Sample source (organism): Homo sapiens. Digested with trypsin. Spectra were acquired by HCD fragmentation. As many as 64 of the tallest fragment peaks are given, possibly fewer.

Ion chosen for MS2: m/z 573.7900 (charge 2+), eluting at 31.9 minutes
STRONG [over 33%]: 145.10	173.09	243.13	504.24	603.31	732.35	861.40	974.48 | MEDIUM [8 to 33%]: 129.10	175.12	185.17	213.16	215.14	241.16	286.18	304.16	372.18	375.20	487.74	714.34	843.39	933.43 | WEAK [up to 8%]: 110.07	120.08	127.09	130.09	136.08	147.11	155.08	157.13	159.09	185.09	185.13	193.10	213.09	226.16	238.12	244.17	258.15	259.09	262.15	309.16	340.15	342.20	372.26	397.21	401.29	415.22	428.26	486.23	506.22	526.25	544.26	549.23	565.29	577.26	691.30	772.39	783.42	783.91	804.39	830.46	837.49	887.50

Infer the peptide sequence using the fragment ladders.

Neutral precursor mass: 1145.565 Da, from m/z 573.7900 at charge 2+.

We read the y series from the C-terminus, starting from water plus a proton (19.018):
y1 175.12: +156.10 = R
y2 304.16: +129.04 = E
y3 375.20: +71.04 = A
y4 504.24: +129.04 = maybe E
y5 603.31: +99.07 = V
y6 732.35: +129.04 = E
y7 861.40: +129.05 = E
y8 974.48: +113.08 = L/I
Whole peptide (MH+) minus the last y ion: 172.09 = a gap that could be A + T

b ions in order from the N-terminus, measured from a proton (1.007):
b2 173.09: +172.08 = a gap that could be A + T
b3 286.18: +113.09 = L/I
b4 415.22: +129.04 = E
b5 544.26: +129.04 = E

These singly charged ions give only part of the sequence: {172.08}LEEV{129.04}AER. Any L could be I.

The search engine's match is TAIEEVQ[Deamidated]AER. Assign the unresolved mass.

The gap of 172.08 is TA, calculated 172.085.
The gap of 129.04 is Q[Deamidated], calculated 129.043.
Calculated mass 1145.556 Da; observed 1145.565 Da.

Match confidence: 0.99
Fragment assignments:
175.12	y1
304.16	y2
375.20	y3
504.24	y4
603.31	y5
732.35	y6
861.40	y7
974.48	y8
487.74	y8²⁺
173.09	b2
286.18	b3
415.22	b4
544.26	b5
486.23	y4-H2O
714.34	y6-H2O
843.39	y7-H2O
155.08	b2-H2O
397.21	b4-H2O
526.25	b5-H2O
145.10	a2
157.13	int. AI-CO
185.13	int. AI
215.14	int. IE-CO
243.13	int. IE
259.09	int. EE
372.18	int. IEE